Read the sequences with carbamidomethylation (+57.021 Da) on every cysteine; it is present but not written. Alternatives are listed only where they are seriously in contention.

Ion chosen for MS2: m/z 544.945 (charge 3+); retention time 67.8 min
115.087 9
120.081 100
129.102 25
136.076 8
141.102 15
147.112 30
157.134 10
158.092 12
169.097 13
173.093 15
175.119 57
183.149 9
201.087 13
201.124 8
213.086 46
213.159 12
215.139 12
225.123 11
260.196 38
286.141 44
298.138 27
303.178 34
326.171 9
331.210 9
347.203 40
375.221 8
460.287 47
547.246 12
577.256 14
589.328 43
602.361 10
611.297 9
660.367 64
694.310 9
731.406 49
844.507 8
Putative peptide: FAQTEPDLAAELATR, probability 0.99
Modified residues: none | Formula: C71H113N19O25 | Theoretical neutral mass: 1631.8155 Da | Matched intensity: 58% | Bonds covered: 7 of 14 | Order not fixed by the main ion series: F1-E5, P6-L8, A13-T14
Peak annotations: 175.119 = y1, 347.203 = y3, 460.287 = y4, 589.328 = y5, 660.367 = y6, 731.406 = y7, 577.256 = b5, 158.092 = y1-NH3, 173.093 = int AT, 201.087 = int AE, 213.086 = int PD, 326.171 = int PDL, 120.081 = Imm-F

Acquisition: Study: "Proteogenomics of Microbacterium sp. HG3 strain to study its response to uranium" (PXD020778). The origin of the sample is Microbacterium sp. Sample details: strain: HG3. Proteolysis was carried out with trypsin. Analysis was carried out on Q Exactive HF.